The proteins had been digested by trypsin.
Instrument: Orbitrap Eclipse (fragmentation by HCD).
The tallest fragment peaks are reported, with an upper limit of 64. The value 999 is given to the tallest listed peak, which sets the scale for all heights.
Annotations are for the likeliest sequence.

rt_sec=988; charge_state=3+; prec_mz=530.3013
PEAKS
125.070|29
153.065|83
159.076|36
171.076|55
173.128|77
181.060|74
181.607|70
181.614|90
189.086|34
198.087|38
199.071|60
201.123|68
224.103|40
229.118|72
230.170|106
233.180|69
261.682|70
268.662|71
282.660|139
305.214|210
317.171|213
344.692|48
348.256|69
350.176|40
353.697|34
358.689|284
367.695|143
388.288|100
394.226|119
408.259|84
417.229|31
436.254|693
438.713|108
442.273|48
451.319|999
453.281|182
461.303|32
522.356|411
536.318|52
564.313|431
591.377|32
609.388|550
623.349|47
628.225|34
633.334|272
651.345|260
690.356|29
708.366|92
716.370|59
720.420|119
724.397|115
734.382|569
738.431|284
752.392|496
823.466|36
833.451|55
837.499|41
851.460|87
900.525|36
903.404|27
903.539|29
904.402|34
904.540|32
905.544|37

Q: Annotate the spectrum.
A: 451.319 (y(1) +K[+304.2071]), 522.356 (y(2) +A), 261.682 (y(2)++), 609.388 (y(3) +S), 738.431 (y(4) +E), 837.499 (y(5) +V), 436.254 (b(1) +[+304.2071]-M), 564.313 (b(2) +Q), 651.345 (b(3) +S), 752.392 (b(4) +T), 851.460 (b(5) +V), 591.377 (y(3)-H2O), 720.420 (y(4)-H2O), 633.334 (b(3)-H2O), 734.382 (b(4)-H2O), 833.451 (b(5)-H2O), 408.259 (a(1)), 536.318 (a(2)), 623.349 (a(3)), 724.397 (a(4)), 823.466 (a(5)), 159.076 (internal-SA), 171.076 (internal-ST-H2O), 173.128 (internal-TV-CO), 189.086 (internal-ST), 201.123 (internal-TV), 229.118 (internal-VE), 305.214 (whole tag)

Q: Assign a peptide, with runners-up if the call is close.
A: [+304.2071]-MQSTVESAK[+304.2071]
Conf.: secure
Close rivals: none found

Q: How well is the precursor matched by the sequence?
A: Theory gives m/z 530.3002; the error is then +2.1 ppm.

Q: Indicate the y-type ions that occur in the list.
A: y1, y2, y3, y4 and y5.

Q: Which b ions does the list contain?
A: b1, b2, b3, b4 and b5.

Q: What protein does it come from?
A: C-1-tetrahydrofolate synthase, cytoplasmic (MTHFD1, P11586), residues 284 to 292.